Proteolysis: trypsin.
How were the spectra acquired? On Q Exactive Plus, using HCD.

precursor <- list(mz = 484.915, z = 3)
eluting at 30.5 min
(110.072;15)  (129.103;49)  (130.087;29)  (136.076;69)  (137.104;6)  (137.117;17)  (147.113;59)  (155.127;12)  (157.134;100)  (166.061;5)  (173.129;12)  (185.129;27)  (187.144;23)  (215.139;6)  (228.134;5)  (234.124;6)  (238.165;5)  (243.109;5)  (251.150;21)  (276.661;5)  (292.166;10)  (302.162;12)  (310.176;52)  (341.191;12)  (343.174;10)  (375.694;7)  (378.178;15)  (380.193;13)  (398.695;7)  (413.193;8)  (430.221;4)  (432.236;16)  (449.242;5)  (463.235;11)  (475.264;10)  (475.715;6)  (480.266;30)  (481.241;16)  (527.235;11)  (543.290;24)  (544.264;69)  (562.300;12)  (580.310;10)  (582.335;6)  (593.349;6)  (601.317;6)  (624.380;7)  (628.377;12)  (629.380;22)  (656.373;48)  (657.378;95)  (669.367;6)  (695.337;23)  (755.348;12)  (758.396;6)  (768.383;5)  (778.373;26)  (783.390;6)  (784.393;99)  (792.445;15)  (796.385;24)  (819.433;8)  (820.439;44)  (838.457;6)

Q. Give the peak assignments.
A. imm. H 110.072 | y1-H2O 137.117 | y1 155.127 | y2-CH4SO 238.165 | b2 251.150 | y2 302.162 | b3 380.193 | b7^2+ 398.695 | y3-NH3 413.193 | y3 430.221 | b4-H2O 463.235 | y4-CH4SO 480.266 | b4 481.241 | y4-NH3 527.235 | y4 544.264 | b5-H2O 562.300 | b5 580.310 | y5-CH4SO 593.349 | b6 695.337 | y6 758.396 | b7-H2O 778.373 | b7 796.385

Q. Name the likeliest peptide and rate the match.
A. IHETVDTINQM(ox)K(+8)
Est. probability: 0.99
Alternatives: nothing close

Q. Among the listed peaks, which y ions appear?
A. y1, y2, y3, y4 and y6.

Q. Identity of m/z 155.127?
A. That peak, m/z 155.127, is y1: the last residue (K), charge 1+.